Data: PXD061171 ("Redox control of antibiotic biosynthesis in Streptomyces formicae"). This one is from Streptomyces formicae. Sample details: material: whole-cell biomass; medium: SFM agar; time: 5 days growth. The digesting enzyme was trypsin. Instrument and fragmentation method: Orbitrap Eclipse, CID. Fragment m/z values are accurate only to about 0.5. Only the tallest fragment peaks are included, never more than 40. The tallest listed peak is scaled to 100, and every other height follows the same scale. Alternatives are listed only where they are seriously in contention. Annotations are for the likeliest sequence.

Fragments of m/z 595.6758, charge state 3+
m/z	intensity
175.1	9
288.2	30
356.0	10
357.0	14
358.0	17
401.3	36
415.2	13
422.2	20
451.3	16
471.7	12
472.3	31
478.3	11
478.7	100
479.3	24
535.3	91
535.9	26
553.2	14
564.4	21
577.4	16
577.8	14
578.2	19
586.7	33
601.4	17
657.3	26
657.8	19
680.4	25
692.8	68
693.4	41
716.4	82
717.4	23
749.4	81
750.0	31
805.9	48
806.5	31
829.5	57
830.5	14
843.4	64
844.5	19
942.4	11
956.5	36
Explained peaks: 175.1 is y1, 288.2 is y2, 401.3 is y3, 472.3 is y4, 601.4 is y5, 716.4 is y6, 829.5 is y7, 415.2 is y7(2+), 942.4 is y8, 471.7 is y8(2+), 553.2 is y9(2+), 680.4 is b3, 843.4 is b4, 422.2 is b4(2+), 956.5 is b5, 535.3 is b6(2+), 657.3 is b8(2+), 692.8 is b9(2+), 749.4 is b10(2+), 805.9 is b11(2+), 717.4 is y6 M+1, 830.5 is y7 M+1, 844.5 is b4 M+1
ID: [TMTpro]-EVFYILDEAILR
Reliability: confident
Elemental formula: C78[13C]7H134N16[15N]2O23
Calculated monoisotopic mass: 1784.0045 Da
Backbone bonds with an ion: 9 of 11
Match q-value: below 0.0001
Organism: Streptomyces formicae
Neutral mass: 1784.006 Da
Residues the ladder does not order: E1-F3